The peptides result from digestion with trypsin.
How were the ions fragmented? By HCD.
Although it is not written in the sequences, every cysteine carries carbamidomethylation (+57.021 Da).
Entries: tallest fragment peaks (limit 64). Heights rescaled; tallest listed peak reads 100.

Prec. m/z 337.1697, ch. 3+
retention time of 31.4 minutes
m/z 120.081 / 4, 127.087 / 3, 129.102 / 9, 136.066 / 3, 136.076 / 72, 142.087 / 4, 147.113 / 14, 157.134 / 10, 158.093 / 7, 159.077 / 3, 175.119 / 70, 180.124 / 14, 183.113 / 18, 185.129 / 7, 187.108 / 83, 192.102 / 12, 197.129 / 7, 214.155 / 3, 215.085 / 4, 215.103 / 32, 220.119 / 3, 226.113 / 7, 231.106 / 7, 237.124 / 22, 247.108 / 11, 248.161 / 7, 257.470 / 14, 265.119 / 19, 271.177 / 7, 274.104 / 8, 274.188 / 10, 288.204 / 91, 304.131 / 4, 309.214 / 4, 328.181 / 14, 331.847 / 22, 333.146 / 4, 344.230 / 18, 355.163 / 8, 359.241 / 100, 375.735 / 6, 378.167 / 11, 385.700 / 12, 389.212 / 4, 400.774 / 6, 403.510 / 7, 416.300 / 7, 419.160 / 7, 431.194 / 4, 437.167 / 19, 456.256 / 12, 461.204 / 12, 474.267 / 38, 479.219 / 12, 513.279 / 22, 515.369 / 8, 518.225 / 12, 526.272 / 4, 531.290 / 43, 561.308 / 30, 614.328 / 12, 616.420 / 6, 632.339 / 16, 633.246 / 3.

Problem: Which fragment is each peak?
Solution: 175.119: y1, 288.204: y2, 359.241: y3, 180.124: y3 2+, 474.267: y4, 531.290: y5, 632.339: y6, 215.103: b2, 378.167: b3, 479.219: b4, 158.093: y1-NH3, 271.177: y2-NH3, 456.256: y4-H2O, 513.279: y5-H2O, 614.328: y6-H2O, 461.204: b4-H2O, 518.225: b5-H2O, 187.108: a2, 157.134: internal-AL-CO, 159.077: internal-TG, 185.129: internal-AL, 237.124: internal-YT-CO, 247.108: internal-YT-H2O, 265.119: internal-YT, 274.104: internal-TGD, 437.167: internal-YTGD, 136.076: imm(Y)

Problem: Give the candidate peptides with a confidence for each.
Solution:
1) DVYTGDALR (prob. 0.99)